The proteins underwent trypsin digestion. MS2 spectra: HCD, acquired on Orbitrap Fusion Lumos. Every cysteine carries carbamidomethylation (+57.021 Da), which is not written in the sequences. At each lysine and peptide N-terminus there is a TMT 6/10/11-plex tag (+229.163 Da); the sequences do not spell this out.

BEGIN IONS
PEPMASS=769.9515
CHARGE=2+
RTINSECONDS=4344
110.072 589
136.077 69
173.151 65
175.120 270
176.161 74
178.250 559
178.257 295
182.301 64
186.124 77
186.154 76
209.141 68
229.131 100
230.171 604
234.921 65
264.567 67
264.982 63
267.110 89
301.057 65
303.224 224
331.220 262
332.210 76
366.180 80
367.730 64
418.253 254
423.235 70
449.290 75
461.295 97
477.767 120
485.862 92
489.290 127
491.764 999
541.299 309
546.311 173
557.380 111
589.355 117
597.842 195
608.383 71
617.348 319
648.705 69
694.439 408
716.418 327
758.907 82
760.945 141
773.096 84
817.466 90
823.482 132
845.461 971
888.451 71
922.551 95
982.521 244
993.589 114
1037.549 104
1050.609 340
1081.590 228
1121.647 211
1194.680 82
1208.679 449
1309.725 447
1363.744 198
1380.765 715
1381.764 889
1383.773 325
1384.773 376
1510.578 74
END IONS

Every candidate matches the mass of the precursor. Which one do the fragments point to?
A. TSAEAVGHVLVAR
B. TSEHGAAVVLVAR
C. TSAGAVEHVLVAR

Candidate C. Matched ions (b and y): 16 for A, 12 for B and 22 for C.

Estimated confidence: high, 99%
Ion assignments: y1 = 175.120 | y5 = 557.380 | y6 = 694.439 | y7 = 823.482 | y8 = 922.551 | y9 = 993.589 | y10 = 1050.609 | y11 = 1121.647 | y12 = 1208.679 | b1 = 331.220 | b2 = 418.253 | b3 = 489.290 | b4 = 546.311 | b5 = 617.348 | b6 = 716.418 | b7 = 845.461 | b8 = 982.521 | b8++ = 491.764 | b9 = 1081.590 | b9++ = 541.299 | b10 = 1194.680 | b10++ = 597.842 | y2-NH3 = 229.131 | a1 = 303.224 | a3 = 461.295 | a5 = 589.355 | a7 = 817.466 | parent-H2O++ = 760.945 | internal-EH = 267.110 | internal-VEH = 366.180 | internal-HVLV = 449.290 | H immonium = 110.072 | whole tag = 230.171